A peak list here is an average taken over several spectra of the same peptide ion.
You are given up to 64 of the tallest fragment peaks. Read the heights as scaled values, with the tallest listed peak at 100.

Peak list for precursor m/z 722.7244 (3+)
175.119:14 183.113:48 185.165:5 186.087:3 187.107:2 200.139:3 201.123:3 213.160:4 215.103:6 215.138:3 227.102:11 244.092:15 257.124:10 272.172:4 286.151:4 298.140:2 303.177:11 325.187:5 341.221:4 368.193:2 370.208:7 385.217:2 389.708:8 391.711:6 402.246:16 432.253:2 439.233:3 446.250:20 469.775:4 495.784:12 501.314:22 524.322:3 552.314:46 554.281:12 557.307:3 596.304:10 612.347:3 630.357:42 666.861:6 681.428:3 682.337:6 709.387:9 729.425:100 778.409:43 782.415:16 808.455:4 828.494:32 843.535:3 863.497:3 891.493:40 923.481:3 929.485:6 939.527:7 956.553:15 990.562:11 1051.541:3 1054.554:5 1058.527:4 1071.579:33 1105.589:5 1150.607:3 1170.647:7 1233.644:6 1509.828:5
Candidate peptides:
1) VM(cam)GQALPELVDQVVEVVQR - tentative
2) (cam)-VMGQALPELVDQVVEVVQR - tentative
The peaks do not settle the modification site.
Organism: Escherichia coli
Assignments, taking the likeliest candidate:
175.119 14 y1
183.113 48 none
185.165 5 internal LV-CO
186.087 3 internal GQ
187.107 2 internal VD-CO
200.139 3 none
201.123 3 none
213.160 4 internal LV
215.103 6 internal VD
215.138 3 none
227.102 11 internal PE
244.092 15 internal DQ
257.124 10 internal GQA
272.172 4 none
286.151 4 y2-NH3
298.140 2 none
303.177 11 y2
325.187 5 none
341.221 4 none
368.193 2 none
370.208 7 internal GQAL
385.217 2 y3-NH3
389.708 8 none
391.711 6 none
402.246 16 y3
432.253 2 none
439.233 3 none
446.250 20 none
469.775 4 y8-H2O++
495.784 12 none
501.314 22 y4
524.322 3 none
552.314 46 none
554.281 12 internal PELVD
557.307 3 none
596.304 10 none
612.347 3 y5-H2O
630.357 42 y5
666.861 6 none
681.428 3 none
682.337 6 internal PELVDQ
709.387 9 none
729.425 100 y6
778.409 43 none
782.415 16 none
808.455 4 none
828.494 32 y7
843.535 3 none
863.497 3 none
891.493 40 none
923.481 3 none
929.485 6 none
939.527 7 y8-NH3
956.553 15 y8
990.562 11 none
1051.541 3 none
1054.554 5 y9-NH3
1058.527 4 none
1071.579 33 y9
1105.589 5 none
1150.607 3 none
1170.647 7 y10
1233.644 6 none
1509.828 5 y13

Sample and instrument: The sample analysed here came from Escherichia coli. Fragmentation technique: HCD.